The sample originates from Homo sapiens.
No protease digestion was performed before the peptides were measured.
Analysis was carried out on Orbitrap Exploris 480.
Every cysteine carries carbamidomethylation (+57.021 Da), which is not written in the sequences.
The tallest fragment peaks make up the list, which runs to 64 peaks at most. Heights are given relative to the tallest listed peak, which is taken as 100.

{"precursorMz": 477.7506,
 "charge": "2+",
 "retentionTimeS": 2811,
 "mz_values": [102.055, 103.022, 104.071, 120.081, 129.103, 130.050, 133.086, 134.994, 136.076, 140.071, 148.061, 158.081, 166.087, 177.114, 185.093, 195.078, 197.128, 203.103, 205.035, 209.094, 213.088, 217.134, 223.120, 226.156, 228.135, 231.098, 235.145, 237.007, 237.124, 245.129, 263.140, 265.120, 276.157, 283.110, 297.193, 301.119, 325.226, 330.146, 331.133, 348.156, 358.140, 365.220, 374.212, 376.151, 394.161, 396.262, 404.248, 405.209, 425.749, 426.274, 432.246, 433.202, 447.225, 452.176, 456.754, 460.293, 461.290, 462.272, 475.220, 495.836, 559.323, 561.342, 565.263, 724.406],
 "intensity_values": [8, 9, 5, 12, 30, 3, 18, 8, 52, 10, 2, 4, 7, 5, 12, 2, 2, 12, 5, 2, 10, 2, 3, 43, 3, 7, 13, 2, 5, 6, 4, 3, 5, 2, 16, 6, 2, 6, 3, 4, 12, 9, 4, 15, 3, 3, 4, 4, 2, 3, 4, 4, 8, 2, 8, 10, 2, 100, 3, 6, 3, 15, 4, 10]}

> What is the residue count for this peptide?
Peptide length = 8 residues.

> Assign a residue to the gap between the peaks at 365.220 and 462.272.
That is a gap of 97.052, so it matches proline (P) (residue mass 97.053).

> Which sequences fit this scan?
1. ETYVPKAF (99%)

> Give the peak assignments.
a1 102.055 | immonium F 120.081 | immonium Y 136.076 | y1 166.087 | internal-VP 197.128 | a2 203.103 | b2-H2O 213.088 | internal-PK 226.156 | b2 231.098 | internal-YV-CO 235.145 | y2 237.124 | internal-YV 263.140 | internal-TY 265.120 | internal-PKA 297.193 | internal-VPK 325.226 | y3 365.220 | b3-H2O 376.151 | b3 394.161 | internal-VPKA 396.262 | y4 462.272 | b4-H2O 475.220 | y5 561.342 | y6 724.406

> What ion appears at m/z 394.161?
At m/z 394.161 the ion is b3, which denotes the first 3 residues (ETY), charge 1+.

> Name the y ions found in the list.
y1, y2, y3, y4, y5 and y6.

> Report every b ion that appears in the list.
b2 and b3.